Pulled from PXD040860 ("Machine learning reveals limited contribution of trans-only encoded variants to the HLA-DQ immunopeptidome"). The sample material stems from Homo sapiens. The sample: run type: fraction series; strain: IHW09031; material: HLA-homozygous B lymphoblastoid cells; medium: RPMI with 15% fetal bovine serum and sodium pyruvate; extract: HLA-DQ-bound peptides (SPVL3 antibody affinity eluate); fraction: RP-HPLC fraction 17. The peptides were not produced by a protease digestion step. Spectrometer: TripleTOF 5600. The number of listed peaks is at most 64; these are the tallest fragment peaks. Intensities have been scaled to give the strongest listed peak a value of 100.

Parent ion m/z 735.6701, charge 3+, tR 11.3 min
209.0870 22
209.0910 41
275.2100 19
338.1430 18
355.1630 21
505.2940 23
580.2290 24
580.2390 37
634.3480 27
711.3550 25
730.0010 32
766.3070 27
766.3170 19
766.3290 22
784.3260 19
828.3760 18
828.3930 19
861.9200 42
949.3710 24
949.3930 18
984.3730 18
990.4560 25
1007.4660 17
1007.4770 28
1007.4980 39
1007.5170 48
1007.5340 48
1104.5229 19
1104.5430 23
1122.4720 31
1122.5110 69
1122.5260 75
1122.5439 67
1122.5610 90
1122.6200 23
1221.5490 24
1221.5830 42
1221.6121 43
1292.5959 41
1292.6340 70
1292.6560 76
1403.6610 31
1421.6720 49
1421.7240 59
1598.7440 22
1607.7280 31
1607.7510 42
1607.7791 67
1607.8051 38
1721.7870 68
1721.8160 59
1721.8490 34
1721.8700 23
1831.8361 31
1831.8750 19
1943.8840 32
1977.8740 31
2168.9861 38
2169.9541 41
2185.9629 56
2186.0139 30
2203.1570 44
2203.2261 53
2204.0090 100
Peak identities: 275.2100 [y2] | 505.2940 [y4] | 634.3480 [y5] | 1007.4980 [y9] | 1122.5260 [y10] | 1221.5830 [y11] | 1292.6340 [y12] | 1421.6720 [y13] | 711.3550 [y13²⁺] | 1607.7510 [y14] | 1721.7870 [y15] | 784.3260 [b6] | 990.4560 [y9-NH3] | 1104.5229 [y10-H2O] | 1403.6610 [y13-H2O] | 1831.8361 [y16-H2O] | 209.0910 [b2-H2O] | 338.1430 [b3-H2O] | 580.2390 [b5-H2O] | 766.3170 [b6-H2O] | 730.0010 [p-NH3³⁺] | 355.1630 [internal PEQ]
Putative peptide: EPEQNWEAVDGSQTETEKK - 99%
Mods: none
Calculated monoisotopic mass: 2203.9869 Da
Backbone bonds with an ion: 10 of 18
Precursor neutral mass: 2203.988 Da
Residues whose order the peaks leave open: E1-Q4, G11-T14, T16-E17